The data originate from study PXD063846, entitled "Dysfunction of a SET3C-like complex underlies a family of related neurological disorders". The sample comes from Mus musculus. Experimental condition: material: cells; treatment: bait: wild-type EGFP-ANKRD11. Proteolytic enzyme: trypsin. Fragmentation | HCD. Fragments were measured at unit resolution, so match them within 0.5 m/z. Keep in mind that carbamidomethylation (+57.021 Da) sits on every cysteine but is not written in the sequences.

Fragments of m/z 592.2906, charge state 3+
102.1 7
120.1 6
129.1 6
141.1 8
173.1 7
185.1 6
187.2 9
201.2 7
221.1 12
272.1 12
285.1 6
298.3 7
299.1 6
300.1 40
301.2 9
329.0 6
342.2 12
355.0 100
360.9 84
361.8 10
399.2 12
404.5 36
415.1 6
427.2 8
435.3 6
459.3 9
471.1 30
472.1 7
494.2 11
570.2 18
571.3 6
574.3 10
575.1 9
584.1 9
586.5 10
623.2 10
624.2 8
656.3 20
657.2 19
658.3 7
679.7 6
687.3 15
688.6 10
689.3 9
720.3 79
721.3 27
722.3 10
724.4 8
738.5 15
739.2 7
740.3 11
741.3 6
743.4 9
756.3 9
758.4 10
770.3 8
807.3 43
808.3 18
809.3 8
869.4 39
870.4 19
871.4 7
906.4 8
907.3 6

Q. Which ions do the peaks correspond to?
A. 129.1 -> y1-H2O; 272.1 -> a2; 300.1 -> b2; 360.9 -> y6^2+; 399.2 -> b3; 404.5 -> y7^2+; 435.3 -> b7^2+; 494.2 -> y4; 586.5 -> parent-H2O^3+; 623.2 -> y5; 689.3 -> y12^2+; 720.3 -> y6; 721.3 -> y6 13C; 738.5 -> y13^2+; 740.3 -> b6; 741.3 -> b6 13C; 756.3 -> b13-H2O^2+; 807.3 -> y7; 808.3 -> y7 13C; 869.4 -> b7; 870.4 -> b7 13C; 906.4 -> y8

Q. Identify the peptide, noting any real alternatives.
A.
* LWVPDEEVSPETM(+15.99)VK: confident